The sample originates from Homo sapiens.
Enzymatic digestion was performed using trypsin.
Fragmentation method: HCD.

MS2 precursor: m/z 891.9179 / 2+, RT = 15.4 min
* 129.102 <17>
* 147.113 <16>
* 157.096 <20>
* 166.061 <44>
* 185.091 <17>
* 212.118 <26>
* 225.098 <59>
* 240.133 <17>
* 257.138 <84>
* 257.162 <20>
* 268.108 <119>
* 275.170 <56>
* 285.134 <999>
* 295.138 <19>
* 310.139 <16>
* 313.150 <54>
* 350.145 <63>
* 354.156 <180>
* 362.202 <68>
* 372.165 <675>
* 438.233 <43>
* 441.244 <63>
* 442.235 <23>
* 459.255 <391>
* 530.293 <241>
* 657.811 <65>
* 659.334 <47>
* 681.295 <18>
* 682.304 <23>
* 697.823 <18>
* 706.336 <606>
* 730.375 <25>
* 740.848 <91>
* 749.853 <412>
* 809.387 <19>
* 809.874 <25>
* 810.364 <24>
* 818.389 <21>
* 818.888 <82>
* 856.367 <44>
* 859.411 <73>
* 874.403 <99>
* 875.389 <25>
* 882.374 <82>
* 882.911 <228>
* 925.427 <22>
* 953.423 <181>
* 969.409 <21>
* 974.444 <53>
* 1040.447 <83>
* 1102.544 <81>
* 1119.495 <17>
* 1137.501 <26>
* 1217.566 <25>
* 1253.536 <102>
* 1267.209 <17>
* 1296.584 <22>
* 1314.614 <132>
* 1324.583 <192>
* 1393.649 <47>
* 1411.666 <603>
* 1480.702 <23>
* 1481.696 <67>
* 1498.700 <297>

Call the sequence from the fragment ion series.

The precursor sits at m/z 891.9179 with charge 2+, so the neutral mass is 1781.821 Da.

y series, read from the C-terminus, beginning at water plus a proton (19.018):
y1 147.113: +128.095 = K
y2 275.170: +128.057 = Q
y3 362.202: +87.032 = S
y4 459.255: +97.053 = P
y5 530.293: +71.038 = A
y6 659.334: +129.041 = E
y7 730.375: +71.041 = A
y8 859.411: +129.036 = E
y9 974.444: +115.033 = D
y10 1102.544: +128.100 = K
y11 1217.566: +115.022 = D
y12 1314.614: +97.048 = P
y13 1411.666: +97.052 = P
y14 1498.700: +87.034 = S
MH+ - last y ion: 284.13 = perhaps F + H (order unknown)

b ladder, starting at 1.007 for a proton, read from the N-terminus:
b2 285.134: +284.127 = perhaps F + H (order unknown)
b3 372.165: +87.031 = S
b? 681.295: +309.130 = a stretch that the mass alone does not identify
b? 809.387: +128.092 = K
b? 1253.536: +444.149 = a stretch that the mass alone does not identify
b? 1324.583: +71.047 = A

Reading, N- to C-terminus: (284.127 Da)SPPDKDEAEAPSQK (unresolved stretches are given as masses).

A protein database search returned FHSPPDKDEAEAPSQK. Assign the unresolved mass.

- FH: calculated 284.127, observed 284.127
Total: 1781.822 Da calculated, 1781.821 Da from the precursor.

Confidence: confident, 99%
Peak annotations: 129.10: y1-H2O; 147.11: y1; 157.10: SP-CO internal; 185.09: SP internal; 225.10: HS internal; 257.14: a2; 257.16: y2-H2O; 275.17: y2; 285.13: b2; 295.14: PSQ-H2O internal; 310.14: PPD internal; 313.15: PSQ internal; 354.16: b3-H2O; 362.20: y3; 372.17: b3; 438.23: PPDK internal; 441.24: y4-H2O; 442.24: y4-NH3; 459.26: y4; 530.29: y5; 657.81: y12^2+; 659.33: y6; 681.30: b6; 682.30: PPDKDE internal; 697.82: y13-NH3^2+; 706.34: y13^2+; 730.38: y7; 740.85: y14-H2O^2+; 749.85: y14^2+; 809.39: b7; 818.39: y15^2+; 859.41: y8; 882.91: parent-H2O^2+; 974.44: y9; 1102.54: y10; 1217.57: y11; 1253.54: b11; 1296.58: a12; 1314.61: y12; 1324.58: b12; 1393.65: y13-H2O; 1411.67: y13; 1480.70: y14-H2O; 1498.70: y14